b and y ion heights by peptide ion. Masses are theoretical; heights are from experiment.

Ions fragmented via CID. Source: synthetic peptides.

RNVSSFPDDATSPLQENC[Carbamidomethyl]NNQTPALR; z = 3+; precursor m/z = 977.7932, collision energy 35
-----
moz:1238.543, rel_int:100.0, ion:b22^2
moz:827.902, rel_int:99.0, ion:y14^2
moz:456.293, rel_int:76.6, ion:y4
moz:1121.014, rel_int:66.1, ion:y20^2
moz:691.352, rel_int:51.6, ion:b6
moz:871.418, rel_int:50.1, ion:y15^2
moz:1277.576, rel_int:47.0, ion:b12
moz:1187.559, rel_int:31.8, ion:y10
moz:1188.020, rel_int:31.8, ion:b21^2
moz:557.341, rel_int:29.9, ion:y5
moz:1190.544, rel_int:28.8, ion:b11
moz:872.910, rel_int:25.3, ion:b16^2
moz:457.246, rel_int:23.9, ion:y8^2
moz:457.252, rel_int:23.9, ion:b4
moz:1379.130, rel_int:23.7, ion:b25^2
moz:913.485, rel_int:23.1, ion:y8
moz:957.460, rel_int:21.8, ion:y17^2
moz:1316.601, rel_int:18.6, ion:y11
moz:921.942, rel_int:18.0, ion:y16^2
moz:1018.459, rel_int:17.9, ion:b9
moz:903.432, rel_int:17.8, ion:b8
moz:1073.516, rel_int:13.6, ion:y9
moz:799.442, rel_int:13.1, ion:y7
moz:1089.496, rel_int:11.6, ion:b10
moz:1009.947, rel_int:11.0, ion:b18^2
moz:685.399, rel_int:10.9, ion:y6
moz:1322.588, rel_int:10.0, ion:b24^2
moz:1194.548, rel_int:9.7, ion:y21^2
moz:1066.969, rel_int:9.5, ion:b19^2
moz:808.389, rel_int:8.0, ion:b15^2
moz:1654.797, rel_int:7.1, ion:y14
moz:1487.713, rel_int:7.0, ion:b14
moz:1123.990, rel_int:6.7, ion:b20^2
moz:929.932, rel_int:6.6, ion:b17^2
moz:544.284, rel_int:6.5, ion:b5
moz:1014.974, rel_int:6.1, ion:y18^2
moz:1444.660, rel_int:6.1, ion:y12
moz:744.360, rel_int:6.0, ion:b14^2
moz:722.833, rel_int:5.7, ion:y12^2
moz:594.283, rel_int:5.5, ion:y10^2
moz:1615.771, rel_int:4.1, ion:b15
moz:1281.580, rel_int:4.0, ion:y23^2
moz:1744.814, rel_int:4.0, ion:b16
moz:370.220, rel_int:3.9, ion:b3
moz:1238.064, rel_int:3.9, ion:y22^2
moz:658.804, rel_int:3.7, ion:y11^2
moz:779.376, rel_int:3.1, ion:y13^2
moz:788.405, rel_int:2.8, ion:b7
moz:1557.744, rel_int:2.8, ion:y13
moz:595.775, rel_int:2.7, ion:b11^2
moz:1072.487, rel_int:2.4, ion:y19^2
moz:687.818, rel_int:2.3, ion:b13^2
moz:545.252, rel_int:2.1, ion:b10^2
moz:1741.829, rel_int:2.1, ion:y15
moz:1374.628, rel_int:2.0, ion:b13
moz:537.261, rel_int:1.8, ion:y9^2
moz:288.203, rel_int:1.7, ion:y2
moz:639.291, rel_int:1.4, ion:b12^2
moz:1858.857, rel_int:1.4, ion:b17
moz:359.240, rel_int:1.2, ion:y3
moz:452.220, rel_int:1.0, ion:b8^2
moz:400.225, rel_int:0.6, ion:y7^2
moz:343.203, rel_int:0.5, ion:y6^2
moz:272.646, rel_int:0.4, ion:b5^2
moz:279.174, rel_int:0.2, ion:y5^2
moz:1842.876, rel_int:0.1, ion:y16
-----

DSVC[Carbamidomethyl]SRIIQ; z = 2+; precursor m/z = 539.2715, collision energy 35
-----
moz:931.467, rel_int:100.0, ion:b8
moz:818.383, rel_int:58.4, ion:b7
moz:776.408, rel_int:52.2, ion:y6
moz:616.378, rel_int:29.2, ion:y5
moz:260.160, rel_int:24.8, ion:y2
moz:466.237, rel_int:18.8, ion:b8^2
moz:705.298, rel_int:12.9, ion:b6
moz:462.165, rel_int:7.8, ion:b4
moz:529.346, rel_int:7.2, ion:y4
moz:373.245, rel_int:4.9, ion:y3
moz:409.695, rel_int:4.6, ion:b7^2
moz:302.135, rel_int:4.6, ion:b3
moz:875.477, rel_int:4.2, ion:y7
moz:203.066, rel_int:1.8, ion:b2
moz:549.197, rel_int:1.7, ion:b5
moz:353.153, rel_int:1.5, ion:b6^2
moz:308.692, rel_int:0.1, ion:y5^2
moz:265.176, rel_int:0.1, ion:y4^2
moz:962.509, rel_int:0.1, ion:y8
-----

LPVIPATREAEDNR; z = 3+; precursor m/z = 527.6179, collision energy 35
-----
moz:579.779, rel_int:100.0, ion:y10^2
moz:685.855, rel_int:66.3, ion:y12^2
moz:734.381, rel_int:20.1, ion:y13^2
moz:646.846, rel_int:19.1, ion:b12^2
moz:636.321, rel_int:17.7, ion:y11^2
moz:289.162, rel_int:17.3, ion:y2
moz:310.213, rel_int:15.1, ion:b3
moz:423.297, rel_int:10.4, ion:b4
moz:211.144, rel_int:4.2, ion:b2
moz:495.734, rel_int:0.7, ion:y8^2
moz:591.386, rel_int:0.6, ion:b6
moz:404.189, rel_int:0.6, ion:y3
moz:733.311, rel_int:0.5, ion:y6
moz:604.269, rel_int:0.4, ion:y5
moz:589.332, rel_int:0.4, ion:b11^2
moz:445.210, rel_int:0.3, ion:y7^2
moz:533.231, rel_int:0.3, ion:y4
moz:692.434, rel_int:0.3, ion:b7
moz:175.119, rel_int:0.3, ion:y1
moz:703.867, rel_int:0.1, ion:b13^2
moz:848.535, rel_int:0.1, ion:b8
moz:267.119, rel_int:0.1, ion:y4^2
moz:977.578, rel_int:0.1, ion:b9
moz:990.460, rel_int:0.1, ion:y8
moz:1048.615, rel_int:0.1, ion:b10
moz:367.159, rel_int:0.1, ion:y6^2
-----

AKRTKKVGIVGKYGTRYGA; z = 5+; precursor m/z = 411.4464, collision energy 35
-----
moz:486.749, rel_int:100.0, ion:y9^2
moz:328.222, rel_int:80.7, ion:b9^3
moz:536.283, rel_int:64.3, ion:y10^2
moz:496.312, rel_int:58.8, ion:b14^3
moz:394.190, rel_int:38.3, ion:y7^2
moz:361.245, rel_int:37.0, ion:b10^3
moz:624.310, rel_int:21.1, ion:y6
moz:357.243, rel_int:18.7, ion:b6^2
moz:357.858, rel_int:18.7, ion:y10^3
moz:787.373, rel_int:16.2, ion:y7
moz:541.364, rel_int:15.8, ion:b10^2
moz:435.288, rel_int:14.6, ion:b8^2
moz:567.289, rel_int:13.3, ion:y5
moz:569.875, rel_int:12.7, ion:b11^2
moz:395.552, rel_int:12.1, ion:y11^3
moz:422.950, rel_int:11.7, ion:b12^3
moz:621.336, rel_int:10.5, ion:y12^2
moz:466.241, rel_int:10.1, ion:y4
moz:592.825, rel_int:6.6, ion:y11^2
moz:458.238, rel_int:6.0, ion:y8^2
moz:457.288, rel_int:5.7, ion:b4
moz:585.383, rel_int:4.6, ion:b5
moz:490.281, rel_int:3.8, ion:y14^3
moz:633.922, rel_int:3.8, ion:b12^2
moz:380.252, rel_int:3.6, ion:b11^3
moz:670.870, rel_int:3.4, ion:y13^2
moz:310.140, rel_int:3.3, ion:y3
moz:271.520, rel_int:3.3, ion:b7^3
moz:447.582, rel_int:3.2, ion:y13^3
moz:290.527, rel_int:3.1, ion:b8^3
moz:293.195, rel_int:2.6, ion:b5^2
moz:356.240, rel_int:1.7, ion:b3
moz:147.076, rel_int:1.4, ion:y2
moz:200.139, rel_int:1.4, ion:b2
moz:238.498, rel_int:1.4, ion:b6^3
moz:618.695, rel_int:1.1, ion:y17^3
moz:284.148, rel_int:1.0, ion:y5^2
moz:178.624, rel_int:1.0, ion:b3^2
moz:734.917, rel_int:0.9, ion:y14^2
moz:713.478, rel_int:0.9, ion:b6
moz:636.383, rel_int:0.7, ion:b17^3
moz:229.148, rel_int:0.7, ion:b4^2
moz:812.547, rel_int:0.4, ion:b7
moz:972.490, rel_int:0.4, ion:y9
moz:233.624, rel_int:0.3, ion:y4^2
moz:982.581, rel_int:0.2, ion:b18^2
moz:982.652, rel_int:0.2, ion:b9
moz:119.418, rel_int:0.2, ion:b3^3
moz:715.454, rel_int:0.2, ion:b13^2
moz:915.468, rel_int:0.2, ion:y8
moz:869.568, rel_int:0.2, ion:b8
moz:743.964, rel_int:0.2, ion:b14^2
moz:798.965, rel_int:0.1, ion:y15^2
moz:655.390, rel_int:0.1, ion:b18^3
moz:794.488, rel_int:0.1, ion:b15^2
moz:872.539, rel_int:0.1, ion:b16^2
moz:661.393, rel_int:0.1, ion:y18^3
moz:927.539, rel_int:0.1, ion:y17^2
-----

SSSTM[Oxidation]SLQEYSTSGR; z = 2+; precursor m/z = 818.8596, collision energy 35
-----
moz:927.417, rel_int:100.0, ion:y8
moz:507.252, rel_int:72.4, ion:y5
moz:670.315, rel_int:65.1, ion:y6
moz:799.358, rel_int:64.6, ion:y7
moz:1127.533, rel_int:59.2, ion:y10
moz:731.828, rel_int:35.6, ion:y13^2
moz:1130.467, rel_int:26.1, ion:b10
moz:1040.501, rel_int:23.6, ion:y9
moz:688.312, rel_int:22.7, ion:y12^2
moz:967.404, rel_int:21.8, ion:b9
moz:420.220, rel_int:21.6, ion:y4
moz:1274.568, rel_int:15.8, ion:y11
moz:319.172, rel_int:13.7, ion:y3
moz:710.303, rel_int:12.9, ion:b7
moz:1217.499, rel_int:11.1, ion:b11
moz:637.788, rel_int:10.8, ion:y11^2
moz:838.361, rel_int:8.6, ion:b8
moz:775.344, rel_int:6.9, ion:y14^2
moz:1318.547, rel_int:6.9, ion:b12
moz:1405.579, rel_int:6.2, ion:b13
moz:510.186, rel_int:6.0, ion:b5
moz:1375.616, rel_int:2.8, ion:y12
moz:1462.600, rel_int:2.6, ion:b14
moz:1462.648, rel_int:2.6, ion:y13
moz:597.218, rel_int:2.2, ion:b6
moz:232.140, rel_int:2.0, ion:y2
moz:363.151, rel_int:1.2, ion:b4
moz:464.212, rel_int:0.7, ion:y8^2
moz:400.183, rel_int:0.3, ion:y7^2
moz:564.270, rel_int:0.2, ion:y10^2
-----

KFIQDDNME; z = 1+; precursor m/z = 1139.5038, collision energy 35
-----
moz:992.451, rel_int:100.0, ion:b8
moz:747.367, rel_int:60.1, ion:b6
moz:632.340, rel_int:29.0, ion:b5
moz:861.410, rel_int:25.5, ion:b7
moz:864.340, rel_int:25.3, ion:y7
moz:751.256, rel_int:14.2, ion:y6
moz:1011.409, rel_int:10.6, ion:y8
moz:517.313, rel_int:4.6, ion:b4
moz:389.255, rel_int:4.4, ion:b3
moz:623.198, rel_int:2.2, ion:y5
moz:393.144, rel_int:1.4, ion:y3
moz:508.171, rel_int:1.0, ion:y4
-----

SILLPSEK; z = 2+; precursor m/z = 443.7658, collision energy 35
-----
moz:686.408, rel_int:100.0, ion:y6
moz:201.123, rel_int:31.1, ion:b2
moz:573.324, rel_int:19.8, ion:y5
moz:460.240, rel_int:14.9, ion:y4
moz:314.207, rel_int:12.0, ion:b3
moz:427.292, rel_int:10.6, ion:b4
moz:400.250, rel_int:0.9, ion:y7^2
moz:230.624, rel_int:0.4, ion:y4^2
moz:611.376, rel_int:0.3, ion:b6
moz:363.187, rel_int:0.3, ion:y3
moz:524.344, rel_int:0.3, ion:b5
moz:740.419, rel_int:0.2, ion:b7
moz:147.113, rel_int:0.2, ion:y1
moz:799.492, rel_int:0.1, ion:y7
-----

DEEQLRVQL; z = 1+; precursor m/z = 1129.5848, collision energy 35
-----
moz:1014.558, rel_int:100.0, ion:y8
moz:885.515, rel_int:32.9, ion:y7
moz:756.473, rel_int:22.2, ion:y6
moz:771.363, rel_int:12.0, ion:b6
moz:998.490, rel_int:9.0, ion:b8
moz:870.432, rel_int:3.4, ion:b7
moz:628.414, rel_int:2.8, ion:y5
moz:615.262, rel_int:2.5, ion:b5
moz:502.178, rel_int:2.1, ion:b4
moz:515.330, rel_int:1.3, ion:y4
moz:374.119, rel_int:0.9, ion:b3
moz:359.229, rel_int:0.2, ion:y3
-----